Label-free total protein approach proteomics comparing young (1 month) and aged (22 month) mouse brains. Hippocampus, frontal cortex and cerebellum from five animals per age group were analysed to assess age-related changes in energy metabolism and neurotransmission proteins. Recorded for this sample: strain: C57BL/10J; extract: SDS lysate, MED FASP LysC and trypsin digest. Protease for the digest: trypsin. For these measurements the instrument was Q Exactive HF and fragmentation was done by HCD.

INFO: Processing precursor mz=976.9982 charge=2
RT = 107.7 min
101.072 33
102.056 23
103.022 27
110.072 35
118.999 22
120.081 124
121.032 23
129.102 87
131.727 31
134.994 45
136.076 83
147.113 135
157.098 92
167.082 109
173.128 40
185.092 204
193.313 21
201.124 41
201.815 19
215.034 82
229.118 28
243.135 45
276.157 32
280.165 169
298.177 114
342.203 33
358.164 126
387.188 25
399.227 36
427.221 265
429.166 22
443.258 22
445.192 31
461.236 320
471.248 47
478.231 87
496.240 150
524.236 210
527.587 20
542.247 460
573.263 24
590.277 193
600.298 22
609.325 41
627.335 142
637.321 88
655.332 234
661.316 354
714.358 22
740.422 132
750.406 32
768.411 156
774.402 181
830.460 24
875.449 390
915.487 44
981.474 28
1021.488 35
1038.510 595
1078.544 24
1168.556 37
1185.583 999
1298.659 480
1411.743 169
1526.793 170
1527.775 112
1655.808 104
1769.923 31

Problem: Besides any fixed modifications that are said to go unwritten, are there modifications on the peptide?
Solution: No, none to report.

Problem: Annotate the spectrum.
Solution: 101.072 immonium Q | 102.056 immonium E | 120.081 immonium F | 129.102 y1-H2O | 136.076 immonium Y | 147.113 y1 | 157.098 a2 | 167.082 b2-H2O | 173.128 internal SL-CO | 185.092 b2 | 201.124 internal SL | 229.118 internal DL | 243.135 internal LE | 276.157 y2 | 280.165 b3-H2O | 298.177 b3 | 342.203 internal DLL | 358.164 internal LED | 387.188 y3-NH3 | 399.227 a4 | 427.221 b4 | 445.192 internal SLED | 461.236 y4 | 471.248 internal LEDL | 524.236 b5-H2O | 542.247 b5 | 590.277 y5 | 627.335 a6 | 637.321 b6-H2O | 655.332 b6 | 661.316 y6 | 740.422 a7 | 750.406 b7-H2O | 768.411 b7 | 774.402 y7 | 875.449 y8 | 915.487 b8 | 1021.488 y9-NH3 | 1038.510 y9 | 1078.544 b9 | 1168.556 y10-NH3 | 1185.583 y10 | 1298.659 y11 | 1411.743 y12 | 1526.793 y13 | 1655.808 y14

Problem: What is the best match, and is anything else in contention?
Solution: PSLEDLLFYTIAEGQEK
Certainty: 99%

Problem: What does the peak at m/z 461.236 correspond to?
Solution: m/z 461.236 = y4; the last 4 residues (GQEK), charge 1+.

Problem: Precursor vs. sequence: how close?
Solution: That is an error of +2.0 ppm, since the calculated m/z is 976.9962.

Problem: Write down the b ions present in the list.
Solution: b2, b3, b4, b5, b6, b7, b8 and b9.

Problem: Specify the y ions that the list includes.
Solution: y1, y2, y4, y5, y6, y7, y8, y9, y10, y11, y12, y13 and y14.